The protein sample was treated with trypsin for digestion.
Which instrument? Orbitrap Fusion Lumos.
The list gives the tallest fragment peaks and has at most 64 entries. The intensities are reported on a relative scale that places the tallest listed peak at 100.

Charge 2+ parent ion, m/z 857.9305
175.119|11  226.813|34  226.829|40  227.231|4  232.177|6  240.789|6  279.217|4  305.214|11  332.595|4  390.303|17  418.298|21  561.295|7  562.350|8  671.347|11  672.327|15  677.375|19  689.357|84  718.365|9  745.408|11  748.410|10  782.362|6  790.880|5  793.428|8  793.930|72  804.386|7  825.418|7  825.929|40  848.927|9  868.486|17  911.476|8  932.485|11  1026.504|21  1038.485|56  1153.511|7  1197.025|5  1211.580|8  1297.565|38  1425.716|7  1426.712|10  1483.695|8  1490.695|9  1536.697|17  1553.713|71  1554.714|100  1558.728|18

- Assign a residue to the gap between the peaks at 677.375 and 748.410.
  Spacing 71.035 -> alanine (A), residue mass 71.037.

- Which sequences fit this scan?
  [TMTpro]-IGSDAYN[Deamidated]QGLSER
Estimated confidence: 0.99

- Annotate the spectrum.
  175.12 = y1; 561.30 = y5; 689.36 = y6; 804.39 = y7; 1038.49 = y9; 1153.51 = y10; 1297.57 = y12; 418.30 = b1; 562.35 = b3; 677.38 = b4; 748.41 = b5; 911.48 = b6; 1026.50 = b7; 1211.58 = b9; 671.35 = y6-H2O; 672.33 = y6-NH3; 390.30 = a1; 848.93 = prec-H2O 2+; 305.21 = tag ion